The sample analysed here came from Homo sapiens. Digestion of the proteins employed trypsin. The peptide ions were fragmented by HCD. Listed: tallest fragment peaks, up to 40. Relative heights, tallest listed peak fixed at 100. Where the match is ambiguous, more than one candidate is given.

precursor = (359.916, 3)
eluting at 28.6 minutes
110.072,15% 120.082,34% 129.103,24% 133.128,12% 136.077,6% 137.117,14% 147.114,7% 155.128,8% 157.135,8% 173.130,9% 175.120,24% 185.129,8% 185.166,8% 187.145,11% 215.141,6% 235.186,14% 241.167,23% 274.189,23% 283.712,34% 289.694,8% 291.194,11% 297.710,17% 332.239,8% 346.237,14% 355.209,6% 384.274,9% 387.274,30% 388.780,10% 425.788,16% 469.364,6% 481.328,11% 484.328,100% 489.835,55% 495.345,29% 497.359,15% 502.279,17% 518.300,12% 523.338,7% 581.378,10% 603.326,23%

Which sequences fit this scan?
VKRLPPIVR
Confidence: almost certain
Close rivals: -

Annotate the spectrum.
ion	m/z
y4	484.328
y8^2	489.835
y3	387.274
internal KRLP	495.345
y1	175.120
y2	274.189
b5^2	297.710
y7^2	425.788
b4	497.359
b6^2	346.237
y5^2	291.194
y5	581.378
b3	384.274
a4	469.364